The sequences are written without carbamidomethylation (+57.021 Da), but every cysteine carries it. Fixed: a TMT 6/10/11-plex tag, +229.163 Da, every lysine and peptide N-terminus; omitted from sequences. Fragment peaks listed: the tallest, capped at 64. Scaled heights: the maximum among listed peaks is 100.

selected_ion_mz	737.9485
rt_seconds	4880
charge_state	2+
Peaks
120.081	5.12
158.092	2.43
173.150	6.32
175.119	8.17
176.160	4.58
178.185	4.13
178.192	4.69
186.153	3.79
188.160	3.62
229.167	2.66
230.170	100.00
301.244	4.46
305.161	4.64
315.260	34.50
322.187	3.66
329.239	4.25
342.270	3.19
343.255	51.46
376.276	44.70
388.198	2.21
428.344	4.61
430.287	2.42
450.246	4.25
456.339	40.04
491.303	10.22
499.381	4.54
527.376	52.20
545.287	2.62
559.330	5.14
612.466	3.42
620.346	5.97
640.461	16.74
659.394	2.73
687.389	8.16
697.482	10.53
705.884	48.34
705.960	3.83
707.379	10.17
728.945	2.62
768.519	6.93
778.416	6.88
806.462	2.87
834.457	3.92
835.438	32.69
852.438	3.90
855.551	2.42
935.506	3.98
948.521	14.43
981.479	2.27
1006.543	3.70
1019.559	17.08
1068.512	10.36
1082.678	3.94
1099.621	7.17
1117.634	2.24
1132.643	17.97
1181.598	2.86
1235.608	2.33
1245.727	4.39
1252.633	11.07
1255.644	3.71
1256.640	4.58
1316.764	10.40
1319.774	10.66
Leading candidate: ILAIGASEDK, 0.99
PTMs: only the fixed ones; Calculated mass: 1473.8808 Da; Backbone bonds with an ion: 9 of 9; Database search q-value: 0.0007; From protein: Dihydrolipoyllysine-residue acetyltransferase component of pyruvate dehydrogenase complex, mitochondrial (DLAT, P10515); Location: 587-596; Observed mass: 1473.882 Da; Peptide ends: one end was not made by the enzyme; Stretches of unproven order: none
Peak labels: 230.170 -> tag ion | 315.260 -> a1+ | 343.255 -> b1+ | 376.276 -> y1+ | 428.344 -> a2+ | 456.339 -> b2+ | 491.303 -> y2+ | 499.381 -> a3+ | 527.376 -> b3+ | 612.466 -> a4+ | 620.346 -> y3+ | 640.461 -> b4+ | 697.482 -> b5+ | 707.379 -> y4+ | 728.945 -> precursor-H2O++ | 768.519 -> b6+ | 778.416 -> y5+ | 835.438 -> y6+ | 855.551 -> b7+ | 948.521 -> y7+ | 1019.559 -> y8+ | 1099.621 -> b9+ | 1132.643 -> y9+

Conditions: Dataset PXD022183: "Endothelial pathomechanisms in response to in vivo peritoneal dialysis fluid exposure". This sample is of Homo sapiens origin. The study examines how exposure to conventional glucose-based peritoneal dialysis fluid changes the proteome of peritoneal vascular endothelium. Omental arterioles were micro-dissected from biopsies of children on peritoneal dialysis and of age-matched controls with normal renal function, then compared by TMT multiplexed proteomics; a parallel in vitro endothelial cell model tested dialysis fluid with and without alanyl-glutamine. Digested with trypsin. Mass spectrometer Q Exactive, fragmentation HCD.